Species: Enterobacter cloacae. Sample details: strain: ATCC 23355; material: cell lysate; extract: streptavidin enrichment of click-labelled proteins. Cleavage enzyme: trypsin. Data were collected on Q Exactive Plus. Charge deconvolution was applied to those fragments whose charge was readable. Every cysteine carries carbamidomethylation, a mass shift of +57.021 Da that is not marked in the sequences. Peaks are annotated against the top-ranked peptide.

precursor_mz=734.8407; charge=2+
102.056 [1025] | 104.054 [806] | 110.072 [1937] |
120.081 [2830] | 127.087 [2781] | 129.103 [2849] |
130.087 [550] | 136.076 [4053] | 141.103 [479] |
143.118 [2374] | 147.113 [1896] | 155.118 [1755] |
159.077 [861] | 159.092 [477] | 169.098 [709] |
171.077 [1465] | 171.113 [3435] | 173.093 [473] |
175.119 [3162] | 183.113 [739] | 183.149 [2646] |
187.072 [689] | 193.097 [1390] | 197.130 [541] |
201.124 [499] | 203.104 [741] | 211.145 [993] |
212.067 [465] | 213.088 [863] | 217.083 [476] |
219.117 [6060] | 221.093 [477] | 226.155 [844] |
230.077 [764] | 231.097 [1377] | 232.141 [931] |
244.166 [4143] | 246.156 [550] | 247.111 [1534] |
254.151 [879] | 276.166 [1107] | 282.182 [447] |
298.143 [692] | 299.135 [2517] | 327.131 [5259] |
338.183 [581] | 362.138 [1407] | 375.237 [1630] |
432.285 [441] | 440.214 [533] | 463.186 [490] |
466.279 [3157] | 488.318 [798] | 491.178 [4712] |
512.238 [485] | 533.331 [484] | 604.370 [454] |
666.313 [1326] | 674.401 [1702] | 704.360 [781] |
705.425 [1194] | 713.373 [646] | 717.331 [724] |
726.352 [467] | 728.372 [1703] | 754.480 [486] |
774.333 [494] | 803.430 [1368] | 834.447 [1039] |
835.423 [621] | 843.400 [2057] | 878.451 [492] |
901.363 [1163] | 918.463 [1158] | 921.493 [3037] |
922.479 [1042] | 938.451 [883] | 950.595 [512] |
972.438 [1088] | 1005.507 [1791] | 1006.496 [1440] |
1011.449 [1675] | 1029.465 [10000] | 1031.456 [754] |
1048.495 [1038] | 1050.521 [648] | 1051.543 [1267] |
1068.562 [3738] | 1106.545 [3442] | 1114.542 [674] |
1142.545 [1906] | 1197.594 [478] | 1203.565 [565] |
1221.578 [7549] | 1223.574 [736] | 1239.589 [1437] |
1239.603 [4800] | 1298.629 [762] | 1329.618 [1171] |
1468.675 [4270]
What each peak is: 147.113 -> y1 +K, 466.279 -> y3 +YR, 728.372 -> y5 +FD, 843.400 -> y6 +D, 972.438 -> y7 +E, 1029.465 -> y8 +G, 1142.545 -> y9 +L, 1239.603 -> y10 +P, 230.077 -> b2 +[Formyl]-SN, 327.131 -> b3 +P, 440.214 -> b4 +L, 129.103 -> y1-H2O, 130.087 -> y1-NH3, 1011.449 -> y8-H2O, 212.067 -> b2-H2O, 299.135 -> a3, 1468.675 -> precursor, 512.238 -> int. PLGED, 102.056 -> imm. E, 120.081 -> imm. F, 136.076 -> imm. Y
Peptide candidates:
- [Formyl]-SNPLGEDFDYRK, tentative
- S[Formyl]NPLGEDFDYRK, speculative
Precursor neutral mass: 1467.667 Da